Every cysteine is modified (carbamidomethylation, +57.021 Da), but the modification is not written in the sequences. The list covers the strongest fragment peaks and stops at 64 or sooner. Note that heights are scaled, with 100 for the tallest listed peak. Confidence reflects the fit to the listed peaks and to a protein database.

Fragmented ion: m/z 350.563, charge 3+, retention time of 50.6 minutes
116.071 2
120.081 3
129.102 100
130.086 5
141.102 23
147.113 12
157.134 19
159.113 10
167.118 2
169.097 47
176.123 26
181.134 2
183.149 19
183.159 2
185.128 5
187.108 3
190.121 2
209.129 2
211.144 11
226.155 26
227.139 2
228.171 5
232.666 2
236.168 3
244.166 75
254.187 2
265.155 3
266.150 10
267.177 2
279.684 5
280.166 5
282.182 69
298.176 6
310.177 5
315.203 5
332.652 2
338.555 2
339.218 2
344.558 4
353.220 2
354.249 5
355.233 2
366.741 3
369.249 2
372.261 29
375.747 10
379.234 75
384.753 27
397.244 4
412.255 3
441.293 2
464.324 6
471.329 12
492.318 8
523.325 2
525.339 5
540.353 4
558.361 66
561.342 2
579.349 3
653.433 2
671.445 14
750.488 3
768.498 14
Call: PALPLSVKPK
Chance of being right: 0.99
PTMs: none
Calculated mass: 1048.6645 Da
Protein match: Elongation factor G (GQ588_08695, A0A857DHC2)
Protein's organism: Dehalobacter restrictus
Residues the ladder does not order: P1-A2
Peak labels: 129.102 -> y1-H2O; 244.166 -> y2; 379.234 -> b4; 282.182 -> b3; 558.361 -> y5; 169.097 -> b2; 372.261 -> y3; 384.753 -> y7++; 226.155 -> y2-H2O; 141.102 -> a2; 183.149 -> internal LP-CO; 157.134 -> internal AL-CO; 768.498 -> y7; 671.445 -> y6; 471.329 -> y4; 147.113 -> y1; 211.144 -> internal LP; 159.113 -> internal SV-CO; 375.747 -> y7-H2O++; 492.318 -> b5; 464.324 -> a5; 298.176 -> internal PLS; 279.684 -> y5++; 228.171 -> internal VK; 130.086 -> y1-NH3; 185.128 -> internal AL; 354.249 -> y3-H2O; 315.203 -> internal SVK; 280.166 -> internal PLS-H2O; 525.339 -> p++; 540.353 -> y5-H2O; 397.244 -> internal PLSV; 344.558 -> p-H2O+++; 750.488 -> y7-H2O; 579.349 -> b6; 412.255 -> internal SVKP; 187.108 -> internal SV; 236.168 -> y4++; 254.187 -> a3; 561.342 -> b6-H2O; 227.139 -> y2-NH3; 653.433 -> y6-H2O; 355.233 -> y3-NH3; 441.293 -> y8++

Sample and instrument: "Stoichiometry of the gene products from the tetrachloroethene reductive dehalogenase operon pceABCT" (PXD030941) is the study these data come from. Organism of origin: Dehalobacter restrictus. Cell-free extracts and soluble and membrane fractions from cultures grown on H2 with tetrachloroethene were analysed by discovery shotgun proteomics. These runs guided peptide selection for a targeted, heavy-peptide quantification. The digest was prepared with trypsin. Measured on Orbitrap Exploris 480 (HCD).